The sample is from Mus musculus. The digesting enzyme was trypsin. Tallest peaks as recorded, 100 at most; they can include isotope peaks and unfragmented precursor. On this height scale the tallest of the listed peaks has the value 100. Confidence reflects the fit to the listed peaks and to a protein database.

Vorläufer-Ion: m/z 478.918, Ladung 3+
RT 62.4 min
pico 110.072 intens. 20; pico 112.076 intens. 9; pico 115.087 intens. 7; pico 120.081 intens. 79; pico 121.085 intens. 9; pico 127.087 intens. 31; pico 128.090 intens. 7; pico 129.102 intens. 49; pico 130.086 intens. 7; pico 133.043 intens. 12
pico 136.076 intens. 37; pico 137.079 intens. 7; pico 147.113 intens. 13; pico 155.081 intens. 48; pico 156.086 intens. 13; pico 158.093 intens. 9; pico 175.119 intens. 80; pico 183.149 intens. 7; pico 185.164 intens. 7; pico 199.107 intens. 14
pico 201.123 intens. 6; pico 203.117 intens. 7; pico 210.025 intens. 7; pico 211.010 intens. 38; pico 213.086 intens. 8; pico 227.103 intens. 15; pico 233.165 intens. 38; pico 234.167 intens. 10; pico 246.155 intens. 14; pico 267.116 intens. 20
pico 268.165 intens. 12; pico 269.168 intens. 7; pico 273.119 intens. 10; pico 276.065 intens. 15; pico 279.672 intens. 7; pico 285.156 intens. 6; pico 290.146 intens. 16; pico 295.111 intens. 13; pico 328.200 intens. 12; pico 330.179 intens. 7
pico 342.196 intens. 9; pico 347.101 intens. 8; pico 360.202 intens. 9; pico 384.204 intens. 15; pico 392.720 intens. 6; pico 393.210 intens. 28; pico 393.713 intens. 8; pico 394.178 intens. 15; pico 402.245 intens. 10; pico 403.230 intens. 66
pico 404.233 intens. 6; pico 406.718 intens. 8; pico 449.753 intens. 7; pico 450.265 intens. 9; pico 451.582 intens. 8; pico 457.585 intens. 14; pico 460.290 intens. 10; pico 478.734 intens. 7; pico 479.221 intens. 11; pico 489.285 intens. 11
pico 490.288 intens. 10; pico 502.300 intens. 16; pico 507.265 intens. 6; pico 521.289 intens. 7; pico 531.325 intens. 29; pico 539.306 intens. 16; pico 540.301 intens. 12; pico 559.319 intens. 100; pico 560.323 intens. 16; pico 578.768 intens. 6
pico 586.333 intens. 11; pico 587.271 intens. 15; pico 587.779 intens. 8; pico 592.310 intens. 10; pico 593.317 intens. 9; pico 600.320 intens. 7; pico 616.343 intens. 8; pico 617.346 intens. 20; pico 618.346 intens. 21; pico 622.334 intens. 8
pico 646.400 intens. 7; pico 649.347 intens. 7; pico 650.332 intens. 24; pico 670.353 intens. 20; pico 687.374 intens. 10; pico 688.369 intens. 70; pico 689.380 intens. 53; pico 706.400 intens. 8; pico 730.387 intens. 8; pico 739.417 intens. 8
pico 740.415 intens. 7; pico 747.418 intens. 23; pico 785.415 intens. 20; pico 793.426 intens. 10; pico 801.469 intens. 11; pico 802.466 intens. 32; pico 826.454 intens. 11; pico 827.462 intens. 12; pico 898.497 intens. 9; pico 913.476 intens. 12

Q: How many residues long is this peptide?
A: Residue count: 13.

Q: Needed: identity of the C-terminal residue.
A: R, arginine.

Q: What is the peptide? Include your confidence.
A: M(ox)FVKGAPEGVIDR
Chance of being right: 99%

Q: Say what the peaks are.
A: 120.081 (immonium F), 121.085 (immonium F M+1), 158.093 (y1-NH3), 175.119 (y1), 267.116 (a2), 273.119 (y2-NH3), 290.146 (y2), 295.111 (b2), 330.179 (b3-CH4SO), 384.204 (y7-H2O++), 393.210 (y7++), 393.713 (y7++ M+1), 394.178 (b3), 403.230 (y3), 404.233 (y3 M+1), 457.585 (parent-CH4SO+++), 502.300 (y4), 521.289 (y10++), 559.319 (y5), 560.323 (y5 M+1), 586.333 (b6-CH4SO), 622.334 (a6), 650.332 (b6), 670.353 (y6-H2O), 688.369 (y6), 785.415 (y7), 913.476 (y9)
Apparently also in the isolation window: FIC(cam)DASSLHQVR (3+), giving 402.245 (y3), 539.306 (y4), 739.417 (y6), 826.454 (y7)